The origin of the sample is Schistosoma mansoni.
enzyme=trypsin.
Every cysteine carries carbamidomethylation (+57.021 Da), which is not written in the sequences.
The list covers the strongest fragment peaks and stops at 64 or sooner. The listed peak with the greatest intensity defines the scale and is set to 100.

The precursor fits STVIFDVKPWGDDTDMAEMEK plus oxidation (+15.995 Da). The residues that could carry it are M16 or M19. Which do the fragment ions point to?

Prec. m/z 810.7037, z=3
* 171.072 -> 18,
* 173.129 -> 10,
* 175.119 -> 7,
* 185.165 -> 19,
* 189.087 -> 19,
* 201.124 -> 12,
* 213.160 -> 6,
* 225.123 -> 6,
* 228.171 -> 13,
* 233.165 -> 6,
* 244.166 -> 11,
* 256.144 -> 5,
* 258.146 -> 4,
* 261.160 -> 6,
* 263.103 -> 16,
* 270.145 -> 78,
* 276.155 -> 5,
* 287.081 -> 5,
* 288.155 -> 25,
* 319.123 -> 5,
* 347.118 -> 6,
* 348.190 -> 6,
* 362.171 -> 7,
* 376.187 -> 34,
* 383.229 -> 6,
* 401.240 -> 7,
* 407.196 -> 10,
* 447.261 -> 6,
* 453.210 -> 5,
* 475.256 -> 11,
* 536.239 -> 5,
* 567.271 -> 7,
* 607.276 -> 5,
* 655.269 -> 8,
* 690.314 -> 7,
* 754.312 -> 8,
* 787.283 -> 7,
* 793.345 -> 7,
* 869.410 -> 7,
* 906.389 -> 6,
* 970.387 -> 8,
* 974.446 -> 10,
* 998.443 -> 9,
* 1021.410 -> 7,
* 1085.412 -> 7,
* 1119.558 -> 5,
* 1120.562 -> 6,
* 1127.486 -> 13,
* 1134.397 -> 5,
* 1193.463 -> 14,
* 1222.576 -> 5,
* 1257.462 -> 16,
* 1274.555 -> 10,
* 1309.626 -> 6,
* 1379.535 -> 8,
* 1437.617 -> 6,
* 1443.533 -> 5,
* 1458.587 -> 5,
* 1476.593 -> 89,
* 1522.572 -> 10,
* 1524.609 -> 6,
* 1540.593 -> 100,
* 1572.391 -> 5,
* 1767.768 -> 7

Assigned site M16: STVIFDVKPWGDDTDM[Oxidation]AEMEK. The evidence from y3 at 407.196, y4 at 536.239 and y5 at 607.276 fits M16 and not M19.

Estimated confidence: almost certain
Fragment ions:
173.129 int TV-CO
185.165 int VI-CO
189.087 b2
201.124 int TV
213.160 int VI
228.171 int VK
233.165 int IF-CO
258.146 y2-H2O
261.160 int IF
263.103 int FD
270.145 b3-H2O
276.155 y2
288.155 b3
362.171 int FDV
376.187 int IFD
383.229 b4-H2O
401.240 b4
407.196 y3
475.256 int VIFD
536.239 y4
607.276 y5
690.314 y6-CH4SO
754.312 y6
906.389 y8-CH4SO
970.387 y8
1021.410 y9-CH4SO
1085.412 y9
1193.463 y11-CH4SO
1257.462 y11
1379.535 y12-CH4SO
1443.533 y12
1476.593 y13-CH4SO
1522.572 y13-H2O
1540.593 y13
1767.768 y15